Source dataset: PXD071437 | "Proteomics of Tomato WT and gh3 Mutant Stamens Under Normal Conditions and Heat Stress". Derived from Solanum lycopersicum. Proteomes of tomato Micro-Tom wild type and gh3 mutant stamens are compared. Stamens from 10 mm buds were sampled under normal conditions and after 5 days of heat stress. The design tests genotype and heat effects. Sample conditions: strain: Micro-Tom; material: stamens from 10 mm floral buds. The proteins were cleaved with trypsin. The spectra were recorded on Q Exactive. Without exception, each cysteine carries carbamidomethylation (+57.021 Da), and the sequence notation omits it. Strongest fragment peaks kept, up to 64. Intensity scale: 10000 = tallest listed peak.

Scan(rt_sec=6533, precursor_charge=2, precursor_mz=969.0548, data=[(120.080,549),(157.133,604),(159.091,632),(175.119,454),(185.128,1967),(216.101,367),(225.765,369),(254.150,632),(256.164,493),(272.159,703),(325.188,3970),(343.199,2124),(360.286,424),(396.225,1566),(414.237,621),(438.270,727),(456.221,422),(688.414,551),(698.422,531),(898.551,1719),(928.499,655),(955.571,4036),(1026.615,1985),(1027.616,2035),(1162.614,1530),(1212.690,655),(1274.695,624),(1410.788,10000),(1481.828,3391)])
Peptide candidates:
#1 AIASIAPTWAGPLPIVFGR	very high
Modified residues: none
Precursor mass error: +0.8 ppm
Intensity explained: 85%
Cleavages seen: 11 of 18
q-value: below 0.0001
Protein: AB hydrolase-1 domain-containing protein (LOC101264913, A0A3Q7FR95)
Location: 191-209
Observed mass: 1936.095 Da
Order not shown by the fragments: A1-I2, P7-T8, P12-L13, P14-G18
Fragment assignments:
y13 1410.788
y9 955.571
b4-H2O 325.188
y14 1481.828
b4 343.199
y10 isotope 1027.616
y10 1026.615
b2 185.128
y8 898.551
b5-H2O 438.270
int IAS 272.159
y11 1212.690
immonium W 159.091
int IAS-H2O 254.150
a2 157.133
y6 688.414
immonium F 120.080
b3 256.164
y1 175.119
int APTW 456.221